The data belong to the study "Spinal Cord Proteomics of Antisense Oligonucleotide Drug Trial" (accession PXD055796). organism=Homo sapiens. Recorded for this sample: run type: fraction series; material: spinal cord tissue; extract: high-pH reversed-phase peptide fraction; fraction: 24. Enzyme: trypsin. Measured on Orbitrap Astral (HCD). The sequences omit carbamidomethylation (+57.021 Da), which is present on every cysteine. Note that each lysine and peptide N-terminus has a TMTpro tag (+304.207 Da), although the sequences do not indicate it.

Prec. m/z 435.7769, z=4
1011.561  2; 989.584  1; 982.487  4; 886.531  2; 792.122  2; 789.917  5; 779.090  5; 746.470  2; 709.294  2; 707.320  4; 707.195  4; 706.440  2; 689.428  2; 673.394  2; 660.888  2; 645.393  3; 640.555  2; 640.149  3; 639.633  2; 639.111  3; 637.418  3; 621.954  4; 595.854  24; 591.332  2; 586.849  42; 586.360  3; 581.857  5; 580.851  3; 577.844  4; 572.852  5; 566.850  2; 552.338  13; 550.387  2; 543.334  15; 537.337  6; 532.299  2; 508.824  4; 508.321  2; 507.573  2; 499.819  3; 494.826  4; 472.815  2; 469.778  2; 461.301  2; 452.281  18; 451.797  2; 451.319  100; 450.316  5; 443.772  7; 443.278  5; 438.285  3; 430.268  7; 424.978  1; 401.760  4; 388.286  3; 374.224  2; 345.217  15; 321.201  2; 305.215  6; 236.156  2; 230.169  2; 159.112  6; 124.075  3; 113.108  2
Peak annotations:
m/z 451.32: y1 +K
m/z 550.39: y2 +V
m/z 637.42: y3 +S
m/z 689.43: b3 +RID
m/z 345.22: b3++
m/z 401.76: b4++ +I
m/z 452.28: b5++ +T
m/z 508.82: b6++ +L
m/z 552.34: b7++ +S
m/z 595.85: b8++ +S
m/z 645.39: b9++ +V
m/z 706.44: y4-H2O
m/z 886.53: b5-NH3
m/z 443.28: b5-H2O++
m/z 443.77: b5-NH3++
m/z 499.82: b6-H2O++
m/z 543.33: b7-H2O++
m/z 586.85: b8-H2O++
m/z 305.22: cleaved tag
Candidate peptides:
1. RIDITLSSVK (99%)
Modified residues: only the fixed ones
Chemical formula: C65[13C]14H140N16[15N]4O22
Calculated monoisotopic mass: 1739.0802 Da
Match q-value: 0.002
Protein: Galectin-3-binding protein (LGALS3BP, Q08380)
Protein positions: 216-225
Taxon: Homo sapiens
Observed mass: 1739.078 Da